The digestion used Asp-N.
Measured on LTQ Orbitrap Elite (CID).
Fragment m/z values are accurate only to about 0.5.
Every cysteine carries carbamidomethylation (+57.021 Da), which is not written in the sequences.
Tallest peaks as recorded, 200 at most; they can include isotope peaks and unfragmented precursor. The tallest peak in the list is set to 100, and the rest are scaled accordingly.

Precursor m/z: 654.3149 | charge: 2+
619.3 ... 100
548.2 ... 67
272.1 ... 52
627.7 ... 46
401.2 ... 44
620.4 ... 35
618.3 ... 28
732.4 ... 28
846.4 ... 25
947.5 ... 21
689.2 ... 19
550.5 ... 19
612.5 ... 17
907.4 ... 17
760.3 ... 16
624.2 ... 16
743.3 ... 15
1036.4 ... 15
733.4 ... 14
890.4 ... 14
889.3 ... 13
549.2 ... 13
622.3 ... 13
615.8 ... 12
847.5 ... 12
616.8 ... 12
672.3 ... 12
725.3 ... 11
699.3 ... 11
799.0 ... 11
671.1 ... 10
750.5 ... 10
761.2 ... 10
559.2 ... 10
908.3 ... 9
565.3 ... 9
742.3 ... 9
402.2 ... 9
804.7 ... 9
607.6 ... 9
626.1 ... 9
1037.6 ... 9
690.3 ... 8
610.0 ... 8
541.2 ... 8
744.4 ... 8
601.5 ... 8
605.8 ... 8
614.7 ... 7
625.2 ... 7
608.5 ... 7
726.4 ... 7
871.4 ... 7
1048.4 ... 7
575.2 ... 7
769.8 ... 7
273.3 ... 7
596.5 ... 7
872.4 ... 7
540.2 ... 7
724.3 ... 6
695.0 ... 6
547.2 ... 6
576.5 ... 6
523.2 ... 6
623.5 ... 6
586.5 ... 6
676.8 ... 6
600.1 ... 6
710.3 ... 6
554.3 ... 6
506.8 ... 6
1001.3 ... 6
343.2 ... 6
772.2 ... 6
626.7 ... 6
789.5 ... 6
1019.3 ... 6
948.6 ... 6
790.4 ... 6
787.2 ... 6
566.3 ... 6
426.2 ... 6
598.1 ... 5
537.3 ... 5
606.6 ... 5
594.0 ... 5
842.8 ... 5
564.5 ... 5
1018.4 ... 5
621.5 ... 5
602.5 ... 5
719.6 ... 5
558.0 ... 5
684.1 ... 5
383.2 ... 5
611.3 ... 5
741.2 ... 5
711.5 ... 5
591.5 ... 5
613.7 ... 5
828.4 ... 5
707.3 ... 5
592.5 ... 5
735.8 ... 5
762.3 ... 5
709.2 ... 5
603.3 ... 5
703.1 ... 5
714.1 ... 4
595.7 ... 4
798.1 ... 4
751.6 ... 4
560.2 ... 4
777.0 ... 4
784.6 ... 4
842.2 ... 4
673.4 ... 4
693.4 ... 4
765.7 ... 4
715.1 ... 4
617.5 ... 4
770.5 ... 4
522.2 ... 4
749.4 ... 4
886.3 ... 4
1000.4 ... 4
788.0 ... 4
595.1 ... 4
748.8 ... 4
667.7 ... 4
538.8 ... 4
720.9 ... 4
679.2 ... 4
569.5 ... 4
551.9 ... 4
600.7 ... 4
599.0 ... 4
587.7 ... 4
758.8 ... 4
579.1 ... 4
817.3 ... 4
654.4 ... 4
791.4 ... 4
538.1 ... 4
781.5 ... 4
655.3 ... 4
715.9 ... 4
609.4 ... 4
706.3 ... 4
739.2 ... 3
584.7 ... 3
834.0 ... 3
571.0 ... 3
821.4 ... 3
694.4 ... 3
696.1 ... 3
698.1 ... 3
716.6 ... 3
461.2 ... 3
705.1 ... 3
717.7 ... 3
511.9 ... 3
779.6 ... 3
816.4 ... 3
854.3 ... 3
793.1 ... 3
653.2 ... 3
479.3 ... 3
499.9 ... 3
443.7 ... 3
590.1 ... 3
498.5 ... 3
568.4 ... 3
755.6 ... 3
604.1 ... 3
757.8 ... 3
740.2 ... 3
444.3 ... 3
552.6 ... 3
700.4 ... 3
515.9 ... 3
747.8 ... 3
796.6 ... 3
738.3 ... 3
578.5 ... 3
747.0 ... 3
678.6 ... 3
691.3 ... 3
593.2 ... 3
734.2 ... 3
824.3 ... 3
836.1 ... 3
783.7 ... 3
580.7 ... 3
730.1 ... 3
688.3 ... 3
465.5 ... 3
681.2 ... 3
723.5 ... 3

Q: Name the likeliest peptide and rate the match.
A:
1. DGSTTNLAFEPR | firm

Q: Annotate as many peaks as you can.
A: y5 (619.3), y4 (548.2), y2 (272.1), y3 (401.2), y5 isotope (620.4), y6 (732.4), y7 (846.4), y8 (947.5), b7 (689.2), b9 (907.4), b8 (760.3), b8-NH3 (743.3), b10 (1036.4), y6 isotope (733.4), b9-NH3 (890.4), b9-H2O (889.3), y4 isotope (549.2), y7 isotope (847.5), b7-NH3 (672.3), b8 isotope (761.2), b6-NH3 (559.2), b9 isotope (908.3), b8-H2O (742.3), y3 isotope (402.2), b7 isotope (690.3), b8-NH3 isotope (744.4), y8 isotope (948.6), b10-H2O (1018.4), b6-NH3 isotope (560.2), b7-NH3 isotope (673.4)